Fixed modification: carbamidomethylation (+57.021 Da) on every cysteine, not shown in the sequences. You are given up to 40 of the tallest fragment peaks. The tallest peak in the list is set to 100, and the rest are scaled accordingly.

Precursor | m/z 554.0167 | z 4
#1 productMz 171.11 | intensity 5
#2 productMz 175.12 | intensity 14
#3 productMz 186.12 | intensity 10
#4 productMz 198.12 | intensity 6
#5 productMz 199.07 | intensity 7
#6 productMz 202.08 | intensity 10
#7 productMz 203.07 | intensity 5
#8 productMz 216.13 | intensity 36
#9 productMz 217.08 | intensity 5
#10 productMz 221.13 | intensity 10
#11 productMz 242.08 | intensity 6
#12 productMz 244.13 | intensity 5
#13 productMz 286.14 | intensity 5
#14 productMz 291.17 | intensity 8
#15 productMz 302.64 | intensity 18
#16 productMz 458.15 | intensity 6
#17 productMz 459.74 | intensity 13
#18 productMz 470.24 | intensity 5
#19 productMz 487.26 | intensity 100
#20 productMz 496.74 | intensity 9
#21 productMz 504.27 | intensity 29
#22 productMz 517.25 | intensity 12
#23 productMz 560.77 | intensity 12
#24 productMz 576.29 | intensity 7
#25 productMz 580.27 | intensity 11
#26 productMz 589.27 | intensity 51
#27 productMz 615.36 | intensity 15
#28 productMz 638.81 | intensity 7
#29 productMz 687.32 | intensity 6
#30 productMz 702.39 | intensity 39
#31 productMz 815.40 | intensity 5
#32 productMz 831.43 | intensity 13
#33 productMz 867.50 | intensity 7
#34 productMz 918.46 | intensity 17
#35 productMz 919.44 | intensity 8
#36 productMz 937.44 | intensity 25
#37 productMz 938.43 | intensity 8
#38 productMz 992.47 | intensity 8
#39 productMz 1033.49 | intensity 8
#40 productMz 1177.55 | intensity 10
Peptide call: SKTFQSGSNVGSDSESKPTNR, almost certain
Modified residues: none; Explained intensity: 76%; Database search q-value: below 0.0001
Explained peaks:
m/z 487.26: y4
m/z 589.27: y11++
m/z 702.39: y6
m/z 216.13: b2
m/z 937.44: b9
m/z 918.46: y8
m/z 615.36: y5
m/z 175.12: y1
m/z 459.74: y8++
m/z 831.43: y7
m/z 560.77: y10++
m/z 517.25: y9++
m/z 580.27: y11-H2O++
m/z 202.08: int. SN
m/z 1177.55: y11
m/z 1033.49: y9
m/z 919.44: b9-H2O
m/z 638.81: y12++
m/z 199.07: int. SE-H2O
m/z 198.12: b2-H2O
m/z 687.32: y13-NH3++
m/z 244.13: y4++
m/z 217.08: int. SE
m/z 470.24: y4-NH3
m/z 203.07: int. SD

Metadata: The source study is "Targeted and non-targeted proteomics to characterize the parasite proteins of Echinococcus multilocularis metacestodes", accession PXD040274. The sample analysed here came from Echinococcus multilocularis. Sample details: material: metacestode vesicle tissue; method: nanoLC C18, Q Exactive, data-dependent label-free. Peptides were produced with trypsin as the protease. Fragmentation: HCD.